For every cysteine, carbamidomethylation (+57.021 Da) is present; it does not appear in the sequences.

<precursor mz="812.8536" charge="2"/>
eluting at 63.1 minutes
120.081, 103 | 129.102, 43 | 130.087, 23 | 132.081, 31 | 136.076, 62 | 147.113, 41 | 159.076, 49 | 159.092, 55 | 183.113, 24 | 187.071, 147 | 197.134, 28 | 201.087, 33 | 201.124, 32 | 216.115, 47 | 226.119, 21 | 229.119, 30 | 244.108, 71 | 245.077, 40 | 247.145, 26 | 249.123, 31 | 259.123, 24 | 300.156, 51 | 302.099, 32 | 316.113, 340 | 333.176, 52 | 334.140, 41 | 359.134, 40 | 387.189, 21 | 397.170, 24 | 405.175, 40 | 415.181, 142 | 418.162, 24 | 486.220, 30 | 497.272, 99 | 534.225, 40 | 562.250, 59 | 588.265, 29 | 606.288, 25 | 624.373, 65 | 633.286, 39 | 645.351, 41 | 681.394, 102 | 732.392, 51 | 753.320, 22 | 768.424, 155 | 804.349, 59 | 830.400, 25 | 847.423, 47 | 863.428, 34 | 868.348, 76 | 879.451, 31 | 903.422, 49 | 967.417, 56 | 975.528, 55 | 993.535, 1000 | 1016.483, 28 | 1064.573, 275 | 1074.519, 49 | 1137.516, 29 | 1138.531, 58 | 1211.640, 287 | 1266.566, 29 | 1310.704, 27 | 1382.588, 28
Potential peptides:
- GWDEGLVDM[+15.9949]CIGEK - probable, 90%
Modifications: oxidation on M9
Calculated monoisotopic mass: 1623.6909 Da
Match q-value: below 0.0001
Protein: peptidylprolyl isomerase (SMACR_07387, A0A8S8ZNB5)
Residues the ladder does not order: G1-W2, G5-L6, C10-I11, G12-E13
Labelled peaks:
120.081, 103 [none] | 129.102, 43 [y1-H2O] | 130.087, 23 [y1-NH3] | 132.081, 31 [none] | 136.076, 62 [none] | 147.113, 41 [y1] | 159.076, 49 [none] | 159.092, 55 [imm. W] | 183.113, 24 [none] | 187.071, 147 [none] | 197.134, 28 [none] | 201.087, 33 [none] | 201.124, 32 [none] | 216.115, 47 [a2] | 226.119, 21 [none] | 229.119, 30 [none] | 244.108, 71 [b2] | 245.077, 40 [none] | 247.145, 26 [none] | 249.123, 31 [none] | 259.123, 24 [none] | 300.156, 51 [none] | 302.099, 32 [none] | 316.113, 340 [none] | 333.176, 52 [y3] | 334.140, 41 [none] | 359.134, 40 [b3] | 387.189, 21 [none] | 397.170, 24 [none] | 405.175, 40 [none] | 415.181, 142 [none] | 418.162, 24 [none] | 486.220, 30 [none] | 497.272, 99 [none] | 534.225, 40 [none] | 562.250, 59 [none] | 588.265, 29 [none] | 606.288, 25 [y5] | 624.373, 65 [none] | 633.286, 39 [none] | 645.351, 41 [none] | 681.394, 102 [none] | 732.392, 51 [none] | 753.320, 22 [y6] | 768.424, 155 [none] | 804.349, 59 [precursor-NH3++] | 830.400, 25 [none] | 847.423, 47 [none] | 863.428, 34 [none] | 868.348, 76 [y7] | 879.451, 31 [none] | 903.422, 49 [y8-CH4SO] | 967.417, 56 [y8] | 975.528, 55 [none] | 993.535, 1000 [none] | 1016.483, 28 [none] | 1064.573, 275 [none] | 1074.519, 49 [none] | 1137.516, 29 [y10] | 1138.531, 58 [none] | 1211.640, 287 [none] | 1266.566, 29 [y11] | 1310.704, 27 [none] | 1382.588, 28 [none]

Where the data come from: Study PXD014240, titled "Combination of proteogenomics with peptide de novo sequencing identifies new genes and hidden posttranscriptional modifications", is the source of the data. The material is from Sordaria macrospora. Sample details: strain: R19027 (wild type); genotype: wild type; genome: PRJNA391581; material: mycelium; time: 7 days; medium: BMM liquid medium; method: trypsin digestion, pH 8. The enzyme used for digestion was trypsin.